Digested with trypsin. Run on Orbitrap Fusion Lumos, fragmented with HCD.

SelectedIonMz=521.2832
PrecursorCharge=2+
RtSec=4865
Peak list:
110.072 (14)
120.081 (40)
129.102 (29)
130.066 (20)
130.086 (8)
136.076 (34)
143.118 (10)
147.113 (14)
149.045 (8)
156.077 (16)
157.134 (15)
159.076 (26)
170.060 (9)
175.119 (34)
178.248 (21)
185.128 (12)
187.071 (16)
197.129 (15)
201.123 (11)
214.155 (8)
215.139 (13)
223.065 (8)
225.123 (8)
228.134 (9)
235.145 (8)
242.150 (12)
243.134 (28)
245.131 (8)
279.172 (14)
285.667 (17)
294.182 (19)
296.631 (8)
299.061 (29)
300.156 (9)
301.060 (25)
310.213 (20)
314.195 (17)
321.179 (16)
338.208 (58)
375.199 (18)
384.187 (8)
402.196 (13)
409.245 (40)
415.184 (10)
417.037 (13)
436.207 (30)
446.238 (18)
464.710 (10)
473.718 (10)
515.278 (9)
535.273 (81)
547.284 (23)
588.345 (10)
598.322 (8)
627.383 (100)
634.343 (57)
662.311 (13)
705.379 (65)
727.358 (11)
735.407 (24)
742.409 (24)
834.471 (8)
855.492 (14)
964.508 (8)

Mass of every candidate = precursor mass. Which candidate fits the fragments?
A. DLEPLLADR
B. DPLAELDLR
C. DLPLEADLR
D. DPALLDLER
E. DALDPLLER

E, that is, DALDPLLER. Match counts for b and y ions: 2 for A, 1 for B, 1 for C, 1 for D and 8 for E.

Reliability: secure
Fragment assignments: 159.08: a2 | 175.12: y1 | 187.07: b2 | 300.16: b3 | 314.20: y5(2+) | 415.18: b4 | 627.38: y5 | 742.41: y6 | 855.49: y7
Likely interfering peptide: TGKDPVEVFEQALK (3+, m/z 520.95): 147.11: y1 | 402.20: b4 | 598.32: b6 | 727.36: b7 | 735.41: y6 | 834.47: y7